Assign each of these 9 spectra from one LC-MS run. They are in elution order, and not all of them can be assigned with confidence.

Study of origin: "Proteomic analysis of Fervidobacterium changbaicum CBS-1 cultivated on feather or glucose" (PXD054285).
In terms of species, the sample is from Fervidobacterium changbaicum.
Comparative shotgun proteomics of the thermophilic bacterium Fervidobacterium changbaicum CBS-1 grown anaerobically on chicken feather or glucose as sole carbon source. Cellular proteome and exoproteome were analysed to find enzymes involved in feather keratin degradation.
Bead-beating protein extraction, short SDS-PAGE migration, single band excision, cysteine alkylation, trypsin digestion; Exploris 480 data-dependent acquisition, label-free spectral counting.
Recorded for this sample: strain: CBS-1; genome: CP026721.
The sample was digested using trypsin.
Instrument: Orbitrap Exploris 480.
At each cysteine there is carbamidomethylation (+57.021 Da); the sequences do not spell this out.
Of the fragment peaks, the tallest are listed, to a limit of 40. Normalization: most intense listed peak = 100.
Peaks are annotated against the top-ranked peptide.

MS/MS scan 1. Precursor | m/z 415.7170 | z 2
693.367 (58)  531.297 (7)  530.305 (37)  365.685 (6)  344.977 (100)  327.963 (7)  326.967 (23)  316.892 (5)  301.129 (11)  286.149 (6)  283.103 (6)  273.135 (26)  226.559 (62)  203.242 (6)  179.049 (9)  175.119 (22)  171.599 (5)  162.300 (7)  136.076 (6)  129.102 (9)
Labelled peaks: no ion series assigned
Potential peptides: unassigned

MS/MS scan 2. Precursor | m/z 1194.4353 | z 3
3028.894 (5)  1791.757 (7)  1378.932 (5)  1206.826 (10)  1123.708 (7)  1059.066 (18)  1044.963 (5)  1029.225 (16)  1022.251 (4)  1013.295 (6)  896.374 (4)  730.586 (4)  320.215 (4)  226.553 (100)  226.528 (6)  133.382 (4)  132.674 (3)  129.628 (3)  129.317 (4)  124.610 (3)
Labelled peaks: no ion series assigned
Potential peptides: unknown

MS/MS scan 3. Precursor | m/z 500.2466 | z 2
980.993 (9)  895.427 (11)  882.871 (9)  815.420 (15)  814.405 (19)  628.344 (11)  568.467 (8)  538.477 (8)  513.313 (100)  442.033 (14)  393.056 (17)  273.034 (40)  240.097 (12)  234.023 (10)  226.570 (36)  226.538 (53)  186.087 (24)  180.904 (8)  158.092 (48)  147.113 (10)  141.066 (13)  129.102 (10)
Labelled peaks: no ion series assigned
Potential peptides: none found

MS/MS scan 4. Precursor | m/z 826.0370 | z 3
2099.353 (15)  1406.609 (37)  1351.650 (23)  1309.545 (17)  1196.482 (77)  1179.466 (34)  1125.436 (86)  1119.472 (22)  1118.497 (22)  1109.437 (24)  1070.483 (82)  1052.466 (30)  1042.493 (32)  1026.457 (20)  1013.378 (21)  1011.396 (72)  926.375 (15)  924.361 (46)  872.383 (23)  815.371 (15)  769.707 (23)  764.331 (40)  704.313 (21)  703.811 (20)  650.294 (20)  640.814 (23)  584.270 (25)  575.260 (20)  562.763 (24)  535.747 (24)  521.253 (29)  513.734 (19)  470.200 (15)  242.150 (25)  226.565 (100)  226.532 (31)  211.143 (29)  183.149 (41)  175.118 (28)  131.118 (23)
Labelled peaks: no ion series assigned
Potential peptides: no peptide assigned

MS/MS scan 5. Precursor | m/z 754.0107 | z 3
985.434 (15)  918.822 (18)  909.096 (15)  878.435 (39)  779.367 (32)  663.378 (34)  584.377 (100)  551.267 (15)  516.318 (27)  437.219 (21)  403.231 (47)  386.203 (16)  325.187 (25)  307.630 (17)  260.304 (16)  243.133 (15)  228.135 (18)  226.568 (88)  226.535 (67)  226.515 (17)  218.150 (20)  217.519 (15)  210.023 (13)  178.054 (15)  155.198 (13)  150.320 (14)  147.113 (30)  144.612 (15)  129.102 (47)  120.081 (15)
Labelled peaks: no ion series assigned
Potential peptides: no reliable match

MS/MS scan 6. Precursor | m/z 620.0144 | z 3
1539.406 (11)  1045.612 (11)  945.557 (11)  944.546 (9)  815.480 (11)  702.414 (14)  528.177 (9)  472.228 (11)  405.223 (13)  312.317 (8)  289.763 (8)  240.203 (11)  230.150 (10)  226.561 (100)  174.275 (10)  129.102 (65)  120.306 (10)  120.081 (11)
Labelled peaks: b2+ at 230.150, y6+ at 702.414, y8+ at 944.546, y8+ iso1 at 945.557
Potential peptides:
* TKQDDVVKEIAEIITR	0.60
* another sequence or form	0.40

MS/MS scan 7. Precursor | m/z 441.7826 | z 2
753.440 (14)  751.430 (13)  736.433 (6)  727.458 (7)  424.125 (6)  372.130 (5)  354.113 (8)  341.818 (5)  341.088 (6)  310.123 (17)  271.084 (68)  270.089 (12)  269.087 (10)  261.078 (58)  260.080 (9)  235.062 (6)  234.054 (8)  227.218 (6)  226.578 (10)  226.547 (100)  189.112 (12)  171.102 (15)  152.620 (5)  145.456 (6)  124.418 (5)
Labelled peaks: no ion series assigned
Potential peptides: unknown

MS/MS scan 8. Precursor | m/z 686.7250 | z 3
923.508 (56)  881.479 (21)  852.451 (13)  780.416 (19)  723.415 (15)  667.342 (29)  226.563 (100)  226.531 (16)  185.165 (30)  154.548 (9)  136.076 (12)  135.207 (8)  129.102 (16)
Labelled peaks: imm. Y at 136.076, a2+ at 185.165, y5+ at 667.342, y6+ at 780.416, y7+ at 881.479, y16++ at 923.508
Potential peptides:
* LVPGDRVVVELTIYDLTR	0.60
* another sequence or form	0.40

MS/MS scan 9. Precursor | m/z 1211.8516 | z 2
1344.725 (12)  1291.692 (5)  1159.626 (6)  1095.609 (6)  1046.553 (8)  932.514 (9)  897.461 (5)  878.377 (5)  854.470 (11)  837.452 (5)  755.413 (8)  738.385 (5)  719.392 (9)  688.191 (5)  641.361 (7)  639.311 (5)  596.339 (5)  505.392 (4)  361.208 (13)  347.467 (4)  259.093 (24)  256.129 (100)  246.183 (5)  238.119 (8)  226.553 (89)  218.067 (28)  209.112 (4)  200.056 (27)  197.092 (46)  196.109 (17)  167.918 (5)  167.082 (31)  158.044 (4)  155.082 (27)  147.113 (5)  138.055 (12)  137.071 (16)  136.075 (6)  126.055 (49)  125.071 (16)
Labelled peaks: no ion series assigned
Potential peptides: no confident match